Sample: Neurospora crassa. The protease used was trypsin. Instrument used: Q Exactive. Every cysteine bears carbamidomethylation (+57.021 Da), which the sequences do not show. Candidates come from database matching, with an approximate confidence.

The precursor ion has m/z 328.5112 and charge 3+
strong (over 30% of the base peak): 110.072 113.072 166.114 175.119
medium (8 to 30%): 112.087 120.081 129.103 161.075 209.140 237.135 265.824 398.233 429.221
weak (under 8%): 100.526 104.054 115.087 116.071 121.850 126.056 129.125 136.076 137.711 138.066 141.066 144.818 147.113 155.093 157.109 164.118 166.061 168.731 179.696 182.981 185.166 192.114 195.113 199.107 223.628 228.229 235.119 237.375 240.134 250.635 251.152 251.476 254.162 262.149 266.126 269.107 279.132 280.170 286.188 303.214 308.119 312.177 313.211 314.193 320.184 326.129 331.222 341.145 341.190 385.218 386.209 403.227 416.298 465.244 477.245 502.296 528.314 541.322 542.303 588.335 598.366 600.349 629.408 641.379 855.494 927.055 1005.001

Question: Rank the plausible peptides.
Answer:
1) GMHVIDRR [0.99]

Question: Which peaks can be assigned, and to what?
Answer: Imm-M (104.05); Imm-H (110.07); Imm-R-NH3 (112.09); y1-H2O (157.11); a2 (161.08); y2 2+ (166.11); y1 (175.12); int HV-CO (209.14); y3 2+ (223.63); int HV (237.14); y6 3+ (265.82); int MH (269.11); y4 2+ (280.17); b3-H2O (308.12); y2-H2O (313.21); y2-NH3 (314.19); b3 (326.13); y2 (331.22); int IDR (385.22); y6 2+ (398.23); y3-NH3 (429.22); int HVID (465.24); y4-H2O (541.32); y4-NH3 (542.30); y5-NH3 (641.38)